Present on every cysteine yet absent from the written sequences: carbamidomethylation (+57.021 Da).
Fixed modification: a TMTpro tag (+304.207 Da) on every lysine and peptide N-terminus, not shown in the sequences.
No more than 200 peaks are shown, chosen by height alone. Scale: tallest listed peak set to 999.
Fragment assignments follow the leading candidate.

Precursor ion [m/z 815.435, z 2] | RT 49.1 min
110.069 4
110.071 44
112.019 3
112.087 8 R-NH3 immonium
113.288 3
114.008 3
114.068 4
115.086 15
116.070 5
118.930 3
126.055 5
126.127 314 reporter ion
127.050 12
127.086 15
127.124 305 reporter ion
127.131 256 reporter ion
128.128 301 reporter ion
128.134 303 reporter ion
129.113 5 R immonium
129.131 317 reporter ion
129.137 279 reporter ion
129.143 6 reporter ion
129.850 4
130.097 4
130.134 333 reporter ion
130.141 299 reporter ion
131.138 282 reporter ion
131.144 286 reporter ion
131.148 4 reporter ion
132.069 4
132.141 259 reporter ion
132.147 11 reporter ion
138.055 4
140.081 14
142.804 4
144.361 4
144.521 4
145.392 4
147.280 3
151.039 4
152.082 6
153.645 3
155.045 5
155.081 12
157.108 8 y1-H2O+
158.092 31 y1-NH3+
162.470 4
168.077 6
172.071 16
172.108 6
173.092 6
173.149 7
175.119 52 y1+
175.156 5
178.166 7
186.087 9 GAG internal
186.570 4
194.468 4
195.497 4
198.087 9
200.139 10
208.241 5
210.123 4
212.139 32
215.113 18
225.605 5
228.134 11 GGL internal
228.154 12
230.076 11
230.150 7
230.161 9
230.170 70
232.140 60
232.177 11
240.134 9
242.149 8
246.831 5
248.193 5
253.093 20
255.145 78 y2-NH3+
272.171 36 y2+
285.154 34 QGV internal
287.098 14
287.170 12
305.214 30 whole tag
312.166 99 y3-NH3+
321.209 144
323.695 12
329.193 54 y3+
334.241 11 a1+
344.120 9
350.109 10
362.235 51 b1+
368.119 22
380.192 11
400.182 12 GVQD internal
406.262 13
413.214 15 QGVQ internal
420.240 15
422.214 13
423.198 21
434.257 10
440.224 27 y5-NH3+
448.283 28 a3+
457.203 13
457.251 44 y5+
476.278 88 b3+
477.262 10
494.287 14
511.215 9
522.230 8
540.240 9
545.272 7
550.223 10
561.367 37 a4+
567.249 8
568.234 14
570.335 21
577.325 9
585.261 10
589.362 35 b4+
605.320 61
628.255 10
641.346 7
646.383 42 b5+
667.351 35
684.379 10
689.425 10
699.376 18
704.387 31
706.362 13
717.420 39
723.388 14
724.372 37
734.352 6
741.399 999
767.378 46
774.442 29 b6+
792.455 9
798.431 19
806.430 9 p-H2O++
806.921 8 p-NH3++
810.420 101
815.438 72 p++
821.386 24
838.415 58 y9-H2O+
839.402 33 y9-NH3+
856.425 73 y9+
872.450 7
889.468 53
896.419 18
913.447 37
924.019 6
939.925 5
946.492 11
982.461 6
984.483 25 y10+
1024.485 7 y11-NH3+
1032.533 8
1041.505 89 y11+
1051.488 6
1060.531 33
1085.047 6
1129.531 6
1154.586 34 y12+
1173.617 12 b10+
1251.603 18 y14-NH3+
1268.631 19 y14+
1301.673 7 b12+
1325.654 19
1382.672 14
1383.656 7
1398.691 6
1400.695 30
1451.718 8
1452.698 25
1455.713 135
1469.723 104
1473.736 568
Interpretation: GGGLGQGVQDGAGPR - toss-up, 60%; or GGGLGQGVQGDAGPR - long shot, 10%
Measured neutral mass: 1628.855 Da

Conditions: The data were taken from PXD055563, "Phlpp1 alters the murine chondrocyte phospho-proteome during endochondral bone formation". The analysed material came from Mus musculus. Sample conditions: material: chondrocytes; extract: total protein (unenriched); fraction: 09. Cleaved with trypsin. Acquisition was done on Orbitrap Fusion Lumos.